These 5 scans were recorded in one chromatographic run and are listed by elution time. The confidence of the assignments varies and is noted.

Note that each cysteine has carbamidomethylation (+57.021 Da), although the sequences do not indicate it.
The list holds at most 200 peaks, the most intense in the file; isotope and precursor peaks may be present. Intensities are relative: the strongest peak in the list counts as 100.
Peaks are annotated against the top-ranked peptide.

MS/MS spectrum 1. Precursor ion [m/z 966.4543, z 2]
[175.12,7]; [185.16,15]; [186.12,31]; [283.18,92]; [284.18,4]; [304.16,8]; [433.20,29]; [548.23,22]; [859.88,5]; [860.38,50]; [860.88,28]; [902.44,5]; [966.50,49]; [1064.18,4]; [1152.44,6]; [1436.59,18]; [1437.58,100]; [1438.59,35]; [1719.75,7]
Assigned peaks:
m/z 175.12: y1
m/z 185.16: a2
m/z 186.12: internal-GK
m/z 283.18: internal-PGK
m/z 284.18: internal-PGK+i
m/z 304.16: y2
m/z 433.20: y3
m/z 548.23: y4
m/z 860.38: y14(2+)
m/z 860.88: y14(2+)+i
m/z 1152.44: y8
m/z 1437.58: y11
m/z 1438.59: y11+i
m/z 1719.75: y14
Peptide call: LVPGKPTSYYYDN[Deamidated]EER
How sure: 90%
Modified residues: deamidation on N13 | Precursor error: -0.4 ppm

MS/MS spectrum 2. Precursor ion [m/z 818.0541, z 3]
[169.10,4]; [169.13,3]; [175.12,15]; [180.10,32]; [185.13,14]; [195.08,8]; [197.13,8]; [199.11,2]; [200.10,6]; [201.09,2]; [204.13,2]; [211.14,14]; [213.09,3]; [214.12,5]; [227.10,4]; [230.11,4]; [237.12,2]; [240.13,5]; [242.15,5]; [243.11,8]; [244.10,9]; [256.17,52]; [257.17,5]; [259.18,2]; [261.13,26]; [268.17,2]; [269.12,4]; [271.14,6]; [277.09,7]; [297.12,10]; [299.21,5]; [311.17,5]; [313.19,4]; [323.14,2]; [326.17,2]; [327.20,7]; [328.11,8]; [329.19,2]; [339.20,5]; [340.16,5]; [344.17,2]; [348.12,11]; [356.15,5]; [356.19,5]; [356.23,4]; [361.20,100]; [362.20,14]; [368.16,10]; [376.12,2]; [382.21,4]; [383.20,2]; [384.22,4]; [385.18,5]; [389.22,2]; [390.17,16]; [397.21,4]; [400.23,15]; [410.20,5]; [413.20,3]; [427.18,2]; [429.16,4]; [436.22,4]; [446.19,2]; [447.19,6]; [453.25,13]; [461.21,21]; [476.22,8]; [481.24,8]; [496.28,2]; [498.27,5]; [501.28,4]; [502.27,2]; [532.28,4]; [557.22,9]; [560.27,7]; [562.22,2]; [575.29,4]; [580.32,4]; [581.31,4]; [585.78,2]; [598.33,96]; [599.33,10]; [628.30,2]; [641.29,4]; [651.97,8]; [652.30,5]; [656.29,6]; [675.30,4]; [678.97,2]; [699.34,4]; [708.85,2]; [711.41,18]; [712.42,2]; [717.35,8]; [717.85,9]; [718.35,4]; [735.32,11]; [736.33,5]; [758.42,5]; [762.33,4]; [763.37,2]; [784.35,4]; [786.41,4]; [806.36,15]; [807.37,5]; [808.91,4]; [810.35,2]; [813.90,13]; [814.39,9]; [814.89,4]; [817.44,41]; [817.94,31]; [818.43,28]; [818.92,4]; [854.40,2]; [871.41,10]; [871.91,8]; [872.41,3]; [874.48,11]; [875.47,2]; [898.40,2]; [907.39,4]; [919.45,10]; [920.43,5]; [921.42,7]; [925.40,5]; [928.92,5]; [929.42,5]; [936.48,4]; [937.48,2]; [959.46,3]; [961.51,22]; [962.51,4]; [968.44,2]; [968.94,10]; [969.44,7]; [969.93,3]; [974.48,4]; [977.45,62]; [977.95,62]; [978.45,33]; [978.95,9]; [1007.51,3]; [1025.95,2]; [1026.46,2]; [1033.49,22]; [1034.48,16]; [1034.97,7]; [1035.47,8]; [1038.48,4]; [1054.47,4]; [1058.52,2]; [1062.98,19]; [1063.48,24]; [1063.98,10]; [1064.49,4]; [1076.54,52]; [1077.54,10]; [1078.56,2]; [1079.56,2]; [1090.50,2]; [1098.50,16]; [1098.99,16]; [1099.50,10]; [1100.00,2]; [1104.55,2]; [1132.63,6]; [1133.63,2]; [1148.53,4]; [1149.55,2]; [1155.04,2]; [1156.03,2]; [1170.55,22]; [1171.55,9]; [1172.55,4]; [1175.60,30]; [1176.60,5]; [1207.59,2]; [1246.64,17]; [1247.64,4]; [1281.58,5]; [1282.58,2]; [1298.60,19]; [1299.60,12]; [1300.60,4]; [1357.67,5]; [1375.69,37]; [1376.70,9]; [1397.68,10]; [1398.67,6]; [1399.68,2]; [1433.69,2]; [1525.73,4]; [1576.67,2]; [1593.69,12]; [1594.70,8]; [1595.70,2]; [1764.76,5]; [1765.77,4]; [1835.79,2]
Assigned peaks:
m/z 175.12: y1
m/z 242.15: internal-LAG
m/z 243.11: internal-AGN
m/z 256.17: b3
m/z 257.17: b3+i
m/z 269.12: internal-GNP
m/z 299.21: a4
m/z 313.19: internal-ALAG
m/z 327.20: b4
m/z 328.11: internal-PDD
m/z 340.16: internal-AGNP
m/z 344.17: y2-17
m/z 356.19: internal-QVQ
m/z 356.23: a5
m/z 361.20: y2
m/z 362.20: y2+i
m/z 384.22: b5
m/z 429.16: internal-PDDT
m/z 476.22: y3
m/z 481.24: b6-17
m/z 498.27: b6
m/z 557.22: internal-PDDTQ
m/z 575.29: y4
m/z 585.78: y9(2+)
m/z 641.29: y10-17(2+)
m/z 656.29: internal-PDDTQV
m/z 699.34: y11(2+)
m/z 735.32: y5
m/z 736.33: y5+i
m/z 763.37: y12(2+)
m/z 806.36: y6
m/z 807.37: y6+i
m/z 813.90: y13(2+)
m/z 814.39: y13(2+)+i
m/z 814.89: y13(2+)+2i
m/z 871.41: y14(2+)
m/z 871.91: y14(2+)+i
m/z 872.41: y14(2+)+2i
m/z 919.45: y7
m/z 928.92: y15(2+)
m/z 929.42: y15(2+)+i
m/z 968.44: y16-18(2+)
m/z 968.94: y16-17(2+)
m/z 969.44: y16-17(2+)+i
m/z 969.93: y16-17(2+)+2i
m/z 977.45: y16(2+)
m/z 977.95: y16(2+)+i
m/z 978.45: y16(2+)+2i
m/z 978.95: y16(2+)+3i
m/z 1025.95: y17-17(2+)
m/z 1033.49: y8
m/z 1054.47: b11
m/z 1062.98: y18(2+)
m/z 1063.48: y18(2+)+i
m/z 1063.98: y18(2+)+2i
m/z 1098.50: y19(2+)
m/z 1098.99: y19(2+)+i
m/z 1099.50: y19(2+)+2i
m/z 1100.00: y19(2+)+3i
m/z 1155.04: y20(2+)
m/z 1170.55: y9
m/z 1171.55: y9+i
m/z 1172.55: y9+2i
m/z 1281.58: y10-17
m/z 1282.58: y10-17+i
m/z 1298.60: y10
m/z 1299.60: y10+i
m/z 1300.60: y10+2i
m/z 1397.68: y11
m/z 1525.73: y12
Peptide call: AALAGNPDDTQVQHNLACVDWR selected as M+1
How sure: 99%
Modified residues: only the fixed ones

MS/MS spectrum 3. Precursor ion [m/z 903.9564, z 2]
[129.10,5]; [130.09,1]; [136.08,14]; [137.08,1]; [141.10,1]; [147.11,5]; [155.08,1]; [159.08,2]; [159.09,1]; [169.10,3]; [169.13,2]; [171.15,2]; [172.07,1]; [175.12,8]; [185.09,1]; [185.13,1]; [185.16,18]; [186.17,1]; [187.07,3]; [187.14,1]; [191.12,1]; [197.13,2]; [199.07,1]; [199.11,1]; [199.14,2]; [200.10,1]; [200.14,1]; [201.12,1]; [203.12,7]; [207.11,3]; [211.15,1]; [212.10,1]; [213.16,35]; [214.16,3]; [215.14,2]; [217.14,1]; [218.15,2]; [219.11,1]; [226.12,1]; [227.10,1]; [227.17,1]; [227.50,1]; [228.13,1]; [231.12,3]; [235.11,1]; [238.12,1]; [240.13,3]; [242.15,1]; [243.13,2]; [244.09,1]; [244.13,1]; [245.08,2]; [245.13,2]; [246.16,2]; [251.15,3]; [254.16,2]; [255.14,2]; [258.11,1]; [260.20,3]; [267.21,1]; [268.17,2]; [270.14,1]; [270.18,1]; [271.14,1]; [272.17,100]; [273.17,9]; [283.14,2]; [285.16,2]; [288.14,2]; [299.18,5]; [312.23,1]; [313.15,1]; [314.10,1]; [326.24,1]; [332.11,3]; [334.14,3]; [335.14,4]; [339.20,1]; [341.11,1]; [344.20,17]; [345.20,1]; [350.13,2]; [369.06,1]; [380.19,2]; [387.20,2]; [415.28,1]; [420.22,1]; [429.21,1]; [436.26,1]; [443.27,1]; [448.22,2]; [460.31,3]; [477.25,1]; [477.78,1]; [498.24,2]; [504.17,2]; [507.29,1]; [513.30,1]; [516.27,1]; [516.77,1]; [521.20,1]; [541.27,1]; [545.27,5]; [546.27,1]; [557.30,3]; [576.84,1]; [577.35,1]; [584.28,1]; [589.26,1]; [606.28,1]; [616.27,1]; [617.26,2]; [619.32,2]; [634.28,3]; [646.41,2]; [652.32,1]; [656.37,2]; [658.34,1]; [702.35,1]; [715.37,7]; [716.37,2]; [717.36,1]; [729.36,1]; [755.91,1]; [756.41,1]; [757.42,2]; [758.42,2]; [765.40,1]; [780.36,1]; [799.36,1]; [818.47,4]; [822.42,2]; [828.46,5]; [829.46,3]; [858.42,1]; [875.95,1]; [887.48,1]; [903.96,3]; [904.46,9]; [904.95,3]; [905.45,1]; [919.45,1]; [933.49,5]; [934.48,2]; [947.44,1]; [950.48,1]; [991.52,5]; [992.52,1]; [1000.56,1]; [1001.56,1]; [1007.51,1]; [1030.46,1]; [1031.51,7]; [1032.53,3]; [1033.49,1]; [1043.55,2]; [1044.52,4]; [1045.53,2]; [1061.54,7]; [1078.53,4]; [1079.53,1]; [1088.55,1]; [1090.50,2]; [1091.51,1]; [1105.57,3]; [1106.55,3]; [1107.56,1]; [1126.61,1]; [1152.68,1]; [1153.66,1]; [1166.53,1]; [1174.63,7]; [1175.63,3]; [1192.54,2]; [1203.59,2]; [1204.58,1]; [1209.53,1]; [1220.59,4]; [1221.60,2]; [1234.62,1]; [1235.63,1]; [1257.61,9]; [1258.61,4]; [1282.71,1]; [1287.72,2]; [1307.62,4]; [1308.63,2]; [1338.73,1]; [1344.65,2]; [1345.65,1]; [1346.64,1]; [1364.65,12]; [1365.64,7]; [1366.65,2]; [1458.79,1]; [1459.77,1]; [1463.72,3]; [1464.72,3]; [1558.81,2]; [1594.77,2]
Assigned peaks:
m/z 136.08: immonium Y
m/z 137.08: immonium Y+i
m/z 159.08: internal-SA
m/z 175.12: y1
m/z 185.16: a2
m/z 186.17: a2+i
m/z 187.07: internal-AD
m/z 201.12: internal-LS
m/z 203.12: internal-MV-28
m/z 213.16: b2
m/z 214.16: b2+i
m/z 217.14: internal-IM-28
m/z 226.12: internal-VGS-18
m/z 231.12: internal-MV
m/z 244.13: internal-VGS
m/z 245.13: internal-IM
m/z 254.16: y2-18
m/z 255.14: y2-17
m/z 272.17: y2
m/z 273.17: y2+i
m/z 288.14: internal-MVG
m/z 344.20: b3
m/z 345.20: b3+i
m/z 387.20: y3
m/z 415.28: a4
m/z 443.27: b4
m/z 545.27: y5
m/z 546.27: y5+i
m/z 715.37: y7
m/z 716.37: y7+i
m/z 799.36: b8-17
m/z 828.46: y8
m/z 829.46: y8+i
m/z 903.96: precursor(2+)
m/z 991.52: y9
m/z 992.52: y9+i
m/z 1106.55: y10
m/z 1107.56: y10+i
m/z 1220.59: y11
m/z 1221.60: y11+i
m/z 1307.62: y12
m/z 1308.63: y12+i
m/z 1364.65: y13
m/z 1365.64: y13+i
m/z 1366.65: y13+2i
m/z 1463.72: y14
m/z 1464.72: y14+i
m/z 1594.77: y15
Peptide call: VIMVGSNN[Deamidated]YLGLSADPR
How sure: 60%
Not ruled out: VIMVGSN[Deamidated]NYLGLSADPR (40%)
The peaks do not settle the modification site.

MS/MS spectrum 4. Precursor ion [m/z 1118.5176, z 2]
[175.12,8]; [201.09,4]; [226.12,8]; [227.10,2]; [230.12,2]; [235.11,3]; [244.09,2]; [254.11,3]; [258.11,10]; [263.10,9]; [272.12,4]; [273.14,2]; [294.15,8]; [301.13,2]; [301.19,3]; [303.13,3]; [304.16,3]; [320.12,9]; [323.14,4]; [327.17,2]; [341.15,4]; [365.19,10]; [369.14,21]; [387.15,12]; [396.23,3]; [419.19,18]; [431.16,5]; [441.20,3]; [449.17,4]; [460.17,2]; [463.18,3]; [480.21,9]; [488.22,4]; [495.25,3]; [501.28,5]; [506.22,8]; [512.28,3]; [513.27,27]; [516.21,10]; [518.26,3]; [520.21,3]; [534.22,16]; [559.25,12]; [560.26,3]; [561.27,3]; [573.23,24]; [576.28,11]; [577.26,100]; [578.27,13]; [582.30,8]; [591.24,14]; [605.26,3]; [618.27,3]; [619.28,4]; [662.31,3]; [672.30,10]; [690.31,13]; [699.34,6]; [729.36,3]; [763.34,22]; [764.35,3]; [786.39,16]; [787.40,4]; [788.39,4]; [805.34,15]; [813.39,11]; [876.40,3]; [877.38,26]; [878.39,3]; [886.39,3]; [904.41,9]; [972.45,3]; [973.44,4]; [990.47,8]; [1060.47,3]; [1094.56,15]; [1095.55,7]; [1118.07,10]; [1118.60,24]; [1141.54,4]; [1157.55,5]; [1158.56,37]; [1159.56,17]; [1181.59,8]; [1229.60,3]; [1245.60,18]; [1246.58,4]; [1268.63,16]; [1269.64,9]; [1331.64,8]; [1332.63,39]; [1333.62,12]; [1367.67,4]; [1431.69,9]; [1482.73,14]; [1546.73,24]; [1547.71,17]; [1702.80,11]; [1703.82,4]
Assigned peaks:
m/z 201.09: b2
m/z 235.11: internal-DF-28
m/z 254.11: b3-18
m/z 258.11: internal-AAD
m/z 263.10: internal-DF
m/z 272.12: b3
m/z 273.14: internal-NW-28
m/z 294.15: y2
m/z 301.13: internal-NW
m/z 301.19: y3-64
m/z 304.16: internal-FGV
m/z 320.12: internal-DFG
m/z 365.19: y3
m/z 369.14: b4-18
m/z 387.15: b4
m/z 396.23: internal-PAIN
m/z 419.19: internal-DFGV
m/z 431.16: internal-PN[Deamidated]AM[Oxidation]
m/z 463.18: y4-17
m/z 480.21: y4
m/z 506.22: a5
m/z 513.27: y5-64
m/z 516.21: b5-18
m/z 534.22: b5
m/z 573.23: b6-18
m/z 577.26: y5
m/z 578.27: y5+i
m/z 582.30: internal-PAINW
m/z 591.24: b6
m/z 662.31: a7
m/z 672.30: b7-18
m/z 690.31: b7
m/z 763.34: y6
m/z 805.34: b8
m/z 813.39: y7-64
m/z 877.38: y7
m/z 878.39: y7+i
m/z 886.39: b9-18
m/z 904.41: b9
m/z 973.44: b10-18
m/z 990.47: y8
m/z 1060.47: b11-18
m/z 1094.56: y10-64
m/z 1141.54: y10-17
m/z 1158.56: y10
m/z 1159.56: y10+i
m/z 1181.59: y11-64
m/z 1245.60: y11
m/z 1268.63: y12-64
m/z 1269.64: y12-64+i
m/z 1332.63: y12
m/z 1333.62: y12+i
m/z 1431.69: y13
m/z 1482.73: y14-64
m/z 1546.73: y14
m/z 1702.80: y16
Peptide call: EAADFGVDVSSPAINWPN[Deamidated]AM[Oxidation]K
How sure: 99%
Modified residues: deamidation on N18 and oxidation on M20 | Precursor error: +2.3 ppm

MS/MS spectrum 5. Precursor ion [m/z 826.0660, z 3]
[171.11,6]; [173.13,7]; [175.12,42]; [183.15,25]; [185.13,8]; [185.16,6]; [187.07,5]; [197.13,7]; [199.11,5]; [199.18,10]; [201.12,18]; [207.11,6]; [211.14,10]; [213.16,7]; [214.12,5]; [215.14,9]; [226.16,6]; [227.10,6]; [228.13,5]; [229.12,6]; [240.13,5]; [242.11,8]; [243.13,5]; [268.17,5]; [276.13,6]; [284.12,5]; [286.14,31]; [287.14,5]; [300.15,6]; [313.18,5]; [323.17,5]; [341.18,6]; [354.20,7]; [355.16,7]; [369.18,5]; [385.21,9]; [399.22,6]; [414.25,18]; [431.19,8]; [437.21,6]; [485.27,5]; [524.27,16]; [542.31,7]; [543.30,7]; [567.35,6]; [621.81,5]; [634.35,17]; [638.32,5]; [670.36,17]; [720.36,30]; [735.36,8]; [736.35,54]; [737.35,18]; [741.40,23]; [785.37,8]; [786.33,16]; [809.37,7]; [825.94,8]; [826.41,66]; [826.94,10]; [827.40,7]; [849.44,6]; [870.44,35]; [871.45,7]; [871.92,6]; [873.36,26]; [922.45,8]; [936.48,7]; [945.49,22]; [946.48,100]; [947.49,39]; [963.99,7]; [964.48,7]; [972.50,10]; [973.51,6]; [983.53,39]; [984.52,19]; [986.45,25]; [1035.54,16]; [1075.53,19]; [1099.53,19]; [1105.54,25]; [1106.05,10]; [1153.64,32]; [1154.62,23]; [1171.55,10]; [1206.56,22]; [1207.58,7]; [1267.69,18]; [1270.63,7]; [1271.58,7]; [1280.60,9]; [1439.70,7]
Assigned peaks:
m/z 175.12: y1
m/z 226.16: b2
m/z 284.12: internal-PN[Deamidated]A
m/z 286.14: internal-VEG
m/z 287.14: internal-VEG+i
m/z 313.18: a3
m/z 323.17: b3-18
m/z 341.18: b3
m/z 524.27: y4
m/z 638.32: b6-18
m/z 736.35: y6
m/z 737.35: y6+i
m/z 785.37: b7
m/z 849.44: y7
m/z 946.48: y8
m/z 947.49: y8+i
m/z 1075.53: y9
m/z 1171.55: b11
m/z 1206.56: y10
m/z 1270.63: b12
Peptide call: PKDDSIEVEGTVMEPLPN[Deamidated]AMFR
How sure: 98%
Modified residues: deamidation on N18 | Precursor error: +4.0 ppm

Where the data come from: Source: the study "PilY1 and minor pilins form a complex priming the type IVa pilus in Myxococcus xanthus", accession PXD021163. Taxonomy: Myxococcus xanthus DK 1622. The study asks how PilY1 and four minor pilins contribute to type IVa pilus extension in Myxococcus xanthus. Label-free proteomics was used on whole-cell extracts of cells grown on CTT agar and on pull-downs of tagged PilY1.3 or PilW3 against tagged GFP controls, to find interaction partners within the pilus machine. Recorded for this sample: strain: DK1622 derivative. Proteolysis was carried out with trypsin. Spectra were acquired on Q Exactive.